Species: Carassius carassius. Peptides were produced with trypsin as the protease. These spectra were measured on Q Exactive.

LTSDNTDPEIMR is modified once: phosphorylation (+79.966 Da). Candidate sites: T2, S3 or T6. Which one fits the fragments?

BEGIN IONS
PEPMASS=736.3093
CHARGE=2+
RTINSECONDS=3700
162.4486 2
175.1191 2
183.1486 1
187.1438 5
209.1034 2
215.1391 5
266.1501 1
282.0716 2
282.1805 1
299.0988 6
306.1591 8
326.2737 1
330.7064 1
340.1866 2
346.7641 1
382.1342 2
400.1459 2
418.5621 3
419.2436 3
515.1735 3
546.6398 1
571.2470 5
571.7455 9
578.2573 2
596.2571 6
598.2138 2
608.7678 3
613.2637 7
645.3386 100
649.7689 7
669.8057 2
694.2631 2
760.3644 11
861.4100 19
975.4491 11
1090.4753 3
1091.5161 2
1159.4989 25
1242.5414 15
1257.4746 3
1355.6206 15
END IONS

S3 accounts for b2 at 215.1391 and y10 at 1257.4746, which T2 cannot do. What is seen for y7 at 861.4100, y8 at 975.4491 and y9 at 1090.4753 fits S3 and does not fit T6. The modification is assigned to S3: LTS(ph)DNTDPEIMR.

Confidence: 99%
Interpreted peaks:
y5	645.3386
y10-H3PO4	1159.4989
y7	861.4100
y6	760.3644
y8	975.4491
y2	306.1591
a2	187.1438
b2	215.1391
y9	1090.4753
y3	419.2436
y10	1257.4746
y1	175.1191
b3	382.1342
internal PEI	340.1866